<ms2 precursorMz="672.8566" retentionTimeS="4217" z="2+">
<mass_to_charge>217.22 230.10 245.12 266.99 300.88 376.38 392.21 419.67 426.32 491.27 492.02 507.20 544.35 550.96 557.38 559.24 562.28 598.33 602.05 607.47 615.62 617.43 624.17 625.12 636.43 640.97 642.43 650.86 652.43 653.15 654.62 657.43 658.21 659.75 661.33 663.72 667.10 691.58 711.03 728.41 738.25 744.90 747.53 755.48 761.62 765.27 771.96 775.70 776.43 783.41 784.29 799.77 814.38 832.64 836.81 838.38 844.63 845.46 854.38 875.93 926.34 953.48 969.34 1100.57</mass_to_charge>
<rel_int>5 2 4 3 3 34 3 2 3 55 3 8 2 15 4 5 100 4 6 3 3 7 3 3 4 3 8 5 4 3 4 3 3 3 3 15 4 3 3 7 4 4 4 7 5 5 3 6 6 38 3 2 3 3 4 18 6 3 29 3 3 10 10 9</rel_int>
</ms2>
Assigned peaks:
| m/z | ion |
|---|---|
| 562.28 | y3 |
| 491.27 | y2 |
| 783.41 | b6 |
| 376.38 | y1 |
| 854.38 | b7 |
| 838.38 | y5 |
| 663.72 | precursor-H2O 2+ |
| 550.96 | y7 2+ |
| 953.48 | y6 |
| 969.34 | b8 |
| 1100.57 | y7 |
| 507.20 | b4 |
| 765.27 | b6-H2O |
| 245.12 | b2 |
| 657.43 | y4-H2O |
| 392.21 | b3 |
| 784.29 | b6 isotope |
| 419.67 | y5 2+ |
| 544.35 | y3-H2O |
Peptide matches:
1. MLFDYLADK(tmt) (0.99)
Modified residues: a TMT 6/10/11-plex tag on K9; Molecular formula: C60[13C]4H98N11[15N]O17S; Calculated mass: 1343.6998 Da; Precursor error: -0.9 ppm; Backbone bonds with an ion: 6 of 8; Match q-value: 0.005; Organism: Homo sapiens; Observed mass: 1343.699 Da; Residues whose order the peaks leave open: M1-L2, Y5-L6

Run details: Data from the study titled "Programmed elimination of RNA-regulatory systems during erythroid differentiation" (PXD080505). Species in the dataset: Homo sapiens and Mus musculus. Sorted reticulocytes lysed in urea, reduced/alkylated, chloroform-methanol precipitated, Trypsin/LysC digested, TMT labeled, pooled, basic pH reversed-phase fractionated (12 fractions), nanoLC on Accucore C18, Orbitrap Lumos/Ascend with FAIMS in SPS-MS3 mode. The protease used was trypsin. Fragmentation was done with CID. MS2 resolution: low (0.5 m/z tolerance).